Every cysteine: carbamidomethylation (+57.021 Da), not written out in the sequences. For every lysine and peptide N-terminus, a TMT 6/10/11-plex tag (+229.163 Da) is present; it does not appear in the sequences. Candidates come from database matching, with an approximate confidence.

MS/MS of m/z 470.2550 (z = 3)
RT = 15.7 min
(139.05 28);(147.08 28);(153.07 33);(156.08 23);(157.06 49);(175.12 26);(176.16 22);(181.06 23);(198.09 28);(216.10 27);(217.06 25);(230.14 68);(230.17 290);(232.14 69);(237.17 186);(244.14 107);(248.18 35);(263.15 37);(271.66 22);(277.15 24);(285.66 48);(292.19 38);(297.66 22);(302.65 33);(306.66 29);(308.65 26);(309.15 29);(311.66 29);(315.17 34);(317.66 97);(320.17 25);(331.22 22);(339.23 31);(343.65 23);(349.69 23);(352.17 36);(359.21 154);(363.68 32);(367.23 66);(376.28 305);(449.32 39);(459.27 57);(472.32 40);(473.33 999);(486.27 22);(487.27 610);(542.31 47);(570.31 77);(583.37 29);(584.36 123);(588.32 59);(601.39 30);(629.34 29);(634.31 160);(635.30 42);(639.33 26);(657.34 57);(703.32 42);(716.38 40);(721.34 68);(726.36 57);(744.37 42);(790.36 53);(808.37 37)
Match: EQM[Oxidation]SSQPK (99%)
Mods: oxidation on M3 | Precursor error: -0.1 ppm | Explained intensity: 61% | Backbone bonds with an ion: 6 of 7 | From protein: Anamorsin (CIAPIN1, Q6FI81) | Protein's organism: Homo sapiens | Observed mass: 1407.743 Da | Stretches of unproven order: P7-K8
Peak annotations: 473.33 = y2; 237.17 = y2++; 601.39 = y3; 359.21 = b1; 487.27 = b2; 634.31 = b3; 721.34 = b4; 808.37 = b5; 583.37 = y3-H2O; 584.36 = y3-NH3; 570.31 = b3-CH4SO; 657.34 = b4-CH4SO; 703.32 = b4-H2O; 744.37 = b5-CH4SO; 790.36 = b5-H2O; 331.22 = a1; 459.27 = a2; 198.09 = internal-SQ-H2O; 216.10 = internal-SQ; 230.17 = cleaved tag

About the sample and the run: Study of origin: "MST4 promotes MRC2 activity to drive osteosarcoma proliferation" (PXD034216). The analysed material came from Homo sapiens. Sample details: strain: SaOS-2; material: osteosarcoma cells; tmt mix: MST4 overexpression and empty vector control, three replicates each. Peptides were generated by digestion with trypsin. Spectra were recorded on Orbitrap Fusion using HCD fragmentation.